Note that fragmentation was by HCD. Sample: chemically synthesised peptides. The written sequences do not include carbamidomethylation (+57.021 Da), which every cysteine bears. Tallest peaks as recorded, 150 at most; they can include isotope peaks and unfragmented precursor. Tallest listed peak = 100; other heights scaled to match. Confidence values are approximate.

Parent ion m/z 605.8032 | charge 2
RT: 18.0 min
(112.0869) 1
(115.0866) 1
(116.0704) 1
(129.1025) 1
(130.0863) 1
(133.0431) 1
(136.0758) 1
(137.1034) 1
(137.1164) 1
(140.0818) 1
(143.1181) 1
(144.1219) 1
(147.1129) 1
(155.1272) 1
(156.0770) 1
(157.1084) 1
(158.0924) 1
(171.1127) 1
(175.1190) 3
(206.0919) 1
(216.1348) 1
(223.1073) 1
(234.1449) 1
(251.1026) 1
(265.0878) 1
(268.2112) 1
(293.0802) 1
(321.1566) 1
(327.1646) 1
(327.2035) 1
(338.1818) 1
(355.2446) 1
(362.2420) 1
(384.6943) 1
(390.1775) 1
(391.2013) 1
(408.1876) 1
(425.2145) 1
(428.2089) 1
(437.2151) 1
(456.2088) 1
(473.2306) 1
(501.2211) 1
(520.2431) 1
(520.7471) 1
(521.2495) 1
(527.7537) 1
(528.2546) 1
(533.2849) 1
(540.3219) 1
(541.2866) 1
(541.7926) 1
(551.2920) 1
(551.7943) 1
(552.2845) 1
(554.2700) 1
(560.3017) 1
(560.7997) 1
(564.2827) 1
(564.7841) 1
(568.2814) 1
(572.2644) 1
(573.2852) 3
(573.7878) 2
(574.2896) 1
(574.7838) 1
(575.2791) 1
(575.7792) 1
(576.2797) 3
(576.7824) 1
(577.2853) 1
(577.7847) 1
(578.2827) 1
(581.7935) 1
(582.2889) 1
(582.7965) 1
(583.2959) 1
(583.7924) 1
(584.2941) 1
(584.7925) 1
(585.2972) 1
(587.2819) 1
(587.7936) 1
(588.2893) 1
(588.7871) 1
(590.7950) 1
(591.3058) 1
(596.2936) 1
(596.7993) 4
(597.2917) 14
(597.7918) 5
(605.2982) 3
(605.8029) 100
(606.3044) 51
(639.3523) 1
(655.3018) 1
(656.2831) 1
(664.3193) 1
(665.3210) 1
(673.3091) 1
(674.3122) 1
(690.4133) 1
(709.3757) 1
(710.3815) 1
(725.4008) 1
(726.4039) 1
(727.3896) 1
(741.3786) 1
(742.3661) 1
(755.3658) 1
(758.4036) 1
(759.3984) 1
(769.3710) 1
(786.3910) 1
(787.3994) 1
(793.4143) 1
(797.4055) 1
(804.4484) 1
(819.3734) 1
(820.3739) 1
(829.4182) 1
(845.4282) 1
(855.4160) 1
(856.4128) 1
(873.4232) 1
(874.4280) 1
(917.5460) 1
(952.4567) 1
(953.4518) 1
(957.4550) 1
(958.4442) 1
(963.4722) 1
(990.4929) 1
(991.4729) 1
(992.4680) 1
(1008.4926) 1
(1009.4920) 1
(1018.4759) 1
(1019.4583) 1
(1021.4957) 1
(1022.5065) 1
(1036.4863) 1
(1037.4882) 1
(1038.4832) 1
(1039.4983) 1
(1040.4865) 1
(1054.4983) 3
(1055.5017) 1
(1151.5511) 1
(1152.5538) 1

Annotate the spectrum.
* 112.0869 = imm R-NH3
* 133.0431 = imm C(cam)
* 136.0758 = imm Y
* 157.1084 = y1-H2O
* 158.0924 = y1-NH3
* 175.1190 = y1
* 223.1073 = internal-SY-CO
* 251.1026 = internal-SY
* 321.1566 = y2-NH3
* 338.1818 = y2
* 384.6943 = b7-H2O^2
* 408.1876 = y3-NH3
* 425.2145 = y3
* 428.2089 = b8-H2O^2
* 437.2151 = b8^2
* 473.2306 = a4
* 501.2211 = b4
* 527.7537 = y9^2
* 528.2546 = y9^2+i
* 572.2644 = b5
* 596.7993 = precursor-H2O^2
* 597.2917 = precursor-NH3^2
* 597.7918 = precursor-NH3^2+i
* 605.8029 = precursor^2
* 606.3044 = precursor^2+i
* 655.3018 = b6-H2O
* 656.2831 = b6-NH3
* 673.3091 = b6
* 674.3122 = b6+i
* 710.3815 = y6
* 769.3710 = b7-NH3
* 786.3910 = b7
* 787.3994 = b7+i
* 845.4282 = a8
* 855.4160 = b8-H2O
* 856.4128 = b8-H2O+i
* 873.4232 = b8
* 874.4280 = b8+i
* 1008.4926 = a9
* 1009.4920 = a9+i
* 1018.4759 = b9-H2O
* 1019.4583 = b9-NH3
* 1036.4863 = b9
* 1037.4882 = b9+i
* 1038.4832 = b9+2i
* 1054.4983 = y9
* 1055.5017 = y9+i

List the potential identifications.
RPCSATISYR
Estimated probability: 99%

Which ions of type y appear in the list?
y1, y2, y3, y6 and y9.

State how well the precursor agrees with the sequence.
The calculated m/z is 605.8035, so the error is -0.5 ppm.

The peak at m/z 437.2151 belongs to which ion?
The m/z 437.2151 peak is b8^2, meaning the first 8 residues (RPCSATIS), charge 2+.